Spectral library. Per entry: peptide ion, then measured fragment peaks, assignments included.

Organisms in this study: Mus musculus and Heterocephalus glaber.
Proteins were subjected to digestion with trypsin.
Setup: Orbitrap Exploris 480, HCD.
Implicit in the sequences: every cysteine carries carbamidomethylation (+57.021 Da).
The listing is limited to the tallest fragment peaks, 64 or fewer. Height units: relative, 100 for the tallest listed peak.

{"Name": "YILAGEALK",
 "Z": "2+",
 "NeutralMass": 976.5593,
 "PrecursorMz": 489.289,
 "ms2": [[110.071, 10], [120.081, 4], [129.102, 25, "y1-H2O"], [130.086, 9, "y1-NH3"], [136.076, 84, "Imm-Y"], [136.089, 2], [143.118, 8], [147.113, 14, "y1"], [157.134, 3, "internal LA-CO"], [173.056, 2], [180.102, 14], [185.093, 4], [185.129, 4, "internal LA"], [187.071, 3, "internal GE"], [195.088, 3], [197.129, 3], [199.181, 5], [201.124, 5], [213.087, 4], [227.944, 23], [239.116, 2], [242.151, 3, "internal LAG"], [244.130, 3], [249.160, 98, "a2"], [252.110, 4], [257.198, 4], [258.109, 16, "internal AGE"], [260.197, 10, "y2"], [261.128, 7], [275.208, 4], [277.155, 25, "b2"], [298.212, 3, "internal ILA"], [318.149, 7], [329.146, 15, "internal AGEA"], [331.235, 12, "y3"], [353.184, 3], [367.135, 4], [369.177, 4], [371.189, 7], [371.244, 3], [390.245, 2], [397.209, 3], [403.304, 4], [414.236, 9], [424.218, 2], [431.231, 4], [433.176, 8], [436.196, 3], [442.227, 15], [460.276, 3, "y4"], [464.191, 5], [482.265, 7], [517.299, 20, "y5"], [518.294, 4, "b5"], [527.319, 6], [546.258, 16], [555.314, 5], [563.272, 3], [588.335, 36, "y6"], [701.421, 100, "y7"], [751.402, 4], [787.398, 2], [814.503, 7, "y8"], [815.520, 4]]}
Certainty: 0.99

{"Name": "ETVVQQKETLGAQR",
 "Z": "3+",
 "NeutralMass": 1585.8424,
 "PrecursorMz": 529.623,
 "ms2": [[110.072, 11], [114.119, 9], [120.081, 21], [128.925, 9], [129.103, 33], [137.738, 9], [140.071, 14], [175.119, 22, "y1"], [185.091, 9], [185.683, 10], [195.079, 12], [203.103, 14, "a2"], [213.087, 22, "b2-H2O"], [227.922, 17], [227.955, 79], [228.135, 16, "internal VQ"], [258.559, 9], [272.172, 24], [294.144, 14], [312.156, 17, "b3-H2O"], [322.150, 13], [340.164, 10], [374.214, 12, "y3"], [383.227, 10], [431.237, 100, "y4"], [487.238, 12], [506.782, 19, "y9-H2O++"], [544.325, 50, "y5"], [551.270, 24], [562.297, 24], [570.810, 45, "y10-H2O++"], [579.810, 17, "y10++"], [586.300, 11], [586.792, 42], [629.355, 25, "y11++"], [644.307, 13], [645.372, 42, "y6"], [678.882, 12, "y12++"], [701.334, 16], [774.416, 43, "y7"], [886.346, 10], [902.506, 17, "y8"], [1030.564, 12, "y9"], [1523.509, 11]]}
Certainty: 0.99

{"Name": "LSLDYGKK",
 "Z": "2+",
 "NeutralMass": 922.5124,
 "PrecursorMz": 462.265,
 "ms2": [[125.108, 3], [128.107, 1], [129.102, 20, "y1-H2O"], [130.087, 3, "y1-NH3"], [136.076, 5, "Imm-Y"], [147.113, 5, "y1"], [155.118, 3], [173.129, 33, "a2"], [183.114, 2, "b2-H2O"], [185.165, 1], [186.124, 14, "internal GK"], [187.125, 1, "internal GK M+1"], [201.123, 22, "b2"], [227.944, 8], [229.119, 2, "internal LD"], [251.103, 1], [257.196, 1, "y2-H2O"], [275.208, 6, "y2"], [296.198, 2, "b3-H2O"], [314.218, 2, "y3-H2O"], [316.150, 9, "internal SLD"], [332.229, 13, "y3"], [336.121, 1, "internal DYG"], [349.187, 6, "internal YGK"], [350.195, 1], [362.205, 4, "y6++"], [367.198, 1], [405.723, 6, "y7++"], [429.232, 2, "b4"], [449.203, 2, "internal LDYG"], [451.220, 2], [453.256, 1, "prec-H2O++"], [464.214, 2, "internal DYGK"], [471.235, 2], [479.211, 2, "internal SLDY"], [495.293, 40, "y4"], [518.223, 2], [536.236, 2], [577.296, 2], [586.262, 2], [592.305, 2], [593.295, 2, "y5-NH3"], [610.320, 37, "y5"], [642.797, 2], [664.340, 4], [682.338, 2], [705.396, 2, "y6-H2O"], [706.390, 1], [723.239, 1], [723.405, 51, "y6"], [775.400, 3], [792.426, 5, "y7-H2O"], [810.437, 100, "y7"], [820.421, 5]]}
Certainty: 0.99

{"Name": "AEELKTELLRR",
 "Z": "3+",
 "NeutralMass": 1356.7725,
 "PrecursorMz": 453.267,
 "ms2": [[129.103, 23], [143.118, 4], [145.098, 30], [155.082, 10], [173.092, 70, "a2"], [175.119, 21, "y1"], [182.174, 3], [187.144, 4], [199.184, 5], [201.087, 32, "b2"], [201.123, 5], [215.140, 5], [227.937, 32], [227.967, 8], [272.161, 4], [279.198, 7, "y4++"], [284.123, 8], [316.095, 3], [330.127, 8, "b3"], [334.217, 28], [369.216, 5], [380.567, 27], [386.571, 5, "y9+++"], [390.756, 7], [394.243, 27, "y6++"], [401.187, 3], [403.175, 4], [417.913, 5], [423.582, 36], [427.272, 5], [429.590, 7], [429.918, 7], [441.262, 5], [449.780, 6, "y7-NH3++"], [458.291, 53, "y7++"], [482.782, 5], [498.768, 10], [506.317, 5, "y8-NH3++"], [514.833, 60, "y8++"], [539.335, 6], [548.306, 7], [561.833, 8], [570.360, 35], [570.844, 21, "y9-NH3++"], [571.356, 9], [579.354, 100, "y9++"], [634.871, 9, "y10-H2O++"], [643.875, 34, "y10++"], [667.425, 72], [669.415, 7], [770.455, 9, "y6-NH3"], [780.507, 7], [787.488, 6], [996.527, 4]]}
Certainty: 0.99

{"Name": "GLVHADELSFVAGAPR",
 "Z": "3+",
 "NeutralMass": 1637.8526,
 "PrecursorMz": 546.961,
 "ms2": [[110.072, 6, "Imm-H"], [120.081, 65, "Imm-F"], [136.077, 9], [143.119, 6, "a2"], [172.848, 4], [207.114, 4], [219.150, 5], [227.929, 21], [227.962, 15], [234.977, 4], [249.160, 17], [255.145, 22, "y2-NH3"], [263.488, 4], [277.155, 5, "y6-NH3++"], [330.162, 3], [400.231, 66, "y4"], [407.244, 6, "b4"], [471.268, 100, "y5"], [471.354, 4], [472.343, 3], [478.281, 8, "b5"], [570.337, 41, "y6"], [633.319, 4], [704.352, 11], [717.408, 10, "y7"], [722.345, 23, "b7"], [791.374, 6], [793.935, 4], [804.441, 5, "y8"], [817.438, 15], [835.430, 14, "b8"], [904.457, 39, "b9-H2O"], [922.471, 20, "b9"], [923.457, 8], [1051.525, 13, "b10-H2O"], [1069.545, 11, "b10"], [1250.594, 4]]}
Certainty: 0.99